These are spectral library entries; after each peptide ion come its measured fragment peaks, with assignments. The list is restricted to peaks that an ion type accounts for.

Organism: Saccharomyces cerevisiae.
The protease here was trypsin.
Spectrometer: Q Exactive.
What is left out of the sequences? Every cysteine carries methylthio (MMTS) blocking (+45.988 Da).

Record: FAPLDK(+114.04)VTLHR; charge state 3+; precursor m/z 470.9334
110.071 22 imm H
120.080 100 imm F
175.118 28 y1
191.117 30 a2
219.112 10 b2
312.177 11 y2
326.169 6 internal PLD
398.229 5 y9+++
425.258 13 y3
491.772 6 y7++
526.307 26 y4
548.319 7 y8++
596.841 23 y9++
625.375 13 y5
867.513 5 y6
982.540 12 y7
1095.619 4 y8
Est. probability: 0.90

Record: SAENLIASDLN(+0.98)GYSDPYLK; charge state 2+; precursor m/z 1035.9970
159.076 6 b2
200.139 7 internal NL-CO
226.082 5 internal EN-H2O
228.135 5 internal NL
244.092 8 internal EN
260.196 16 y2
261.122 10 internal PY
341.218 7 internal NLI
357.177 6 internal ENL
384.153 7 b4-H2O
402.163 7 b4
487.249 7 a5
497.234 9 b5-H2O
498.215 28 b5-NH3
515.241 50 b5
520.312 100 y4
611.300 6 b6-NH3
628.325 6 b6
722.371 7 y6
942.459 35 y8
1057.482 37 y9
1170.567 27 y10
1285.594 9 y11
1372.619 25 y12
1425.654 7 y13-H2O
1443.665 57 y13
1556.750 22 y14
Est. probability: 0.99